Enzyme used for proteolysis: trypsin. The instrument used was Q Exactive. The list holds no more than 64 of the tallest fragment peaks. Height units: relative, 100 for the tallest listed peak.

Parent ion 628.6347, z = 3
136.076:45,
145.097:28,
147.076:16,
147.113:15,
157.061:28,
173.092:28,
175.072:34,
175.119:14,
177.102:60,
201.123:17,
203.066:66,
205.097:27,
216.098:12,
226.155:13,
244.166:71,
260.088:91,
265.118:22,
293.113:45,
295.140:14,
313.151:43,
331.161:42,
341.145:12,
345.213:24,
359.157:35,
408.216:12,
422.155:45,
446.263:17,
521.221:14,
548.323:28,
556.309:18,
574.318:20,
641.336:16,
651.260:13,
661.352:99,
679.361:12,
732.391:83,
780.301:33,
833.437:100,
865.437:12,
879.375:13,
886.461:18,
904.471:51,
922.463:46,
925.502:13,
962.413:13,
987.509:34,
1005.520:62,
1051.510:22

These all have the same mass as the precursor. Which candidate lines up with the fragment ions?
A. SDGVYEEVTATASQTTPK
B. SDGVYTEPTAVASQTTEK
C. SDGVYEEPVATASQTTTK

A. The b and y ions that match come to 16 for A, 4 for B and 6 for C.

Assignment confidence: 0.99
Peak assignments: y1 (147.113), y2 (244.166), y3 (345.213), y4 (446.263), y5 (574.318), y6 (661.352), y7 (732.391), y8 (833.437), y9 (904.471), y10 (1005.520), b2 (203.066), b3 (260.088), b4 (359.157), b6 (651.260), b7 (780.301), b8 (879.375), y2-H2O (226.155), y5-H2O (556.309), y8-H2O++ (408.216), y9-H2O (886.461), y10-H2O (987.509), b4-H2O (341.145), b9-H2O (962.413), a2 (175.072), a4 (331.161), internal TA-CO (145.097), internal TA (173.092), internal VT (201.123), internal SQ (216.098), internal YE-CO (265.118), internal YE (293.113), internal YEE (422.155), internal VYEE (521.221), imm Y (136.076)